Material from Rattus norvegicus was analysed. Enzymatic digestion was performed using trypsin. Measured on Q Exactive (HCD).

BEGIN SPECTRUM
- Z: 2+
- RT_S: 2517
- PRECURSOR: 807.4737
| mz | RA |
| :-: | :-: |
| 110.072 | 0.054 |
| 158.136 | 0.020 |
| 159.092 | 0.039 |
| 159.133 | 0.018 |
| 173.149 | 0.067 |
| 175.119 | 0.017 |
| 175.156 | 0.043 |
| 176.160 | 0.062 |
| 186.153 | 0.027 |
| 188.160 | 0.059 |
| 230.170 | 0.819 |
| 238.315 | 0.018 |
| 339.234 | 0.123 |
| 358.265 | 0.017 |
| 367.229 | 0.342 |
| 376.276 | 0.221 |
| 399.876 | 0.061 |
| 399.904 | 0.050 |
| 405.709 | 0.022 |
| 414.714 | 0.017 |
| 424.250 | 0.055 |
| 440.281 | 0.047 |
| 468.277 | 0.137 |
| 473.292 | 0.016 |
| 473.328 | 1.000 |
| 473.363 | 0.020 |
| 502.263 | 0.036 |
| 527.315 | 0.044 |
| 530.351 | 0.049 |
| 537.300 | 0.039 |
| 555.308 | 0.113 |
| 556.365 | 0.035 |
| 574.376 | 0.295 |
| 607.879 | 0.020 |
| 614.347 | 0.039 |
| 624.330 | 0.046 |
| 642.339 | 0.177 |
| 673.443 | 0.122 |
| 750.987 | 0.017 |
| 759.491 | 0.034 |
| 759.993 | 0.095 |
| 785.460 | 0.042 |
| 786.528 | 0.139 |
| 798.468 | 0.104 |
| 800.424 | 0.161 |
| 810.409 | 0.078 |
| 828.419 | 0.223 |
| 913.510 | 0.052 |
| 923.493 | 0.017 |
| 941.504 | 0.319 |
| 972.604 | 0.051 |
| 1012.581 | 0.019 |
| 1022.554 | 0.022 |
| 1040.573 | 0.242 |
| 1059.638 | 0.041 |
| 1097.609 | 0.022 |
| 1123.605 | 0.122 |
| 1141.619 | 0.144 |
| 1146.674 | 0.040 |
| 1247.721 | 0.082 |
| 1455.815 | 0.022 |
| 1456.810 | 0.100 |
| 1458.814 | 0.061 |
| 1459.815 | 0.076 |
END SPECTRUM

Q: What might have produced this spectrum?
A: [TMT6plex]-HTSSWLVTPK[TMT6plex]
Conf.: secure, 99%

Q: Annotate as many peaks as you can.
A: 376.276 y1, 473.328 y2, 574.376 y3, 673.443 y4, 786.528 y5, 972.604 y6, 1059.638 y7, 1146.674 y8, 1247.721 y9, 367.229 b1, 468.277 b2, 555.308 b3, 642.339 b4, 828.419 b5, 414.714 b5++, 941.504 b6, 1040.573 b7, 1141.619 b8, 358.265 y1-H2O, 556.365 y3-H2O, 537.300 b3-H2O, 624.330 b4-H2O, 810.409 b5-H2O, 405.709 b5-H2O++, 923.493 b6-H2O, 1022.554 b7-H2O, 1123.605 b8-H2O, 339.234 a1, 440.281 a2, 527.315 a3, 614.347 a4, 800.424 a5, 913.510 a6, 1012.581 a7, 798.468 prec-H2O++, 110.072 immonium H, 159.092 immonium W, 230.170 whole tag

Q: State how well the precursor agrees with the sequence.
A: The mass error is -0.9 ppm, as the calculated m/z is 807.4744.

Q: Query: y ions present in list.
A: y1, y2, y3, y4, y5, y6, y7, y8 and y9.